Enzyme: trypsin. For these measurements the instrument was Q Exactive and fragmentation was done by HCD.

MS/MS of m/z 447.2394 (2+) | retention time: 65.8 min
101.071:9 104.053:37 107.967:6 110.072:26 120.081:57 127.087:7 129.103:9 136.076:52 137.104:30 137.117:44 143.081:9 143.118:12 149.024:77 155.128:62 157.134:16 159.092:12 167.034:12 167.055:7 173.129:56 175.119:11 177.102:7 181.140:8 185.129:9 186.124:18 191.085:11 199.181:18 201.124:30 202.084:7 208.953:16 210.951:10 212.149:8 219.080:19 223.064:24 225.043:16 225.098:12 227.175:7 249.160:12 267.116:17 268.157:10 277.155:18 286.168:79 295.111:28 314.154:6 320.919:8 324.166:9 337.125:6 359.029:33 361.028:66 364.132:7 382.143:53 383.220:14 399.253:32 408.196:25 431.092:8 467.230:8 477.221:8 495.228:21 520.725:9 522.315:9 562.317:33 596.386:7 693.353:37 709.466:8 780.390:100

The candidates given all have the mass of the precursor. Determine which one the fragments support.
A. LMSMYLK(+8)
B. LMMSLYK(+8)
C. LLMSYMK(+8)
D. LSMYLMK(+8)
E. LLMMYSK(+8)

D, namely LSMYLMK(+8).

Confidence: very strong
Annotated peaks:
104.05,imm. M
136.08,imm. Y
137.12,y1-18
155.13,y1
173.13,a2
201.12,b2
268.16,y2-18
286.17,y2
314.15,b3-18
364.13,int(SMY-18)
382.14,int(SMY)
399.25,y3
408.20,int(MYL)
467.23,a4
477.22,b4-18
495.23,b4
562.32,y4
693.35,y5
780.39,y6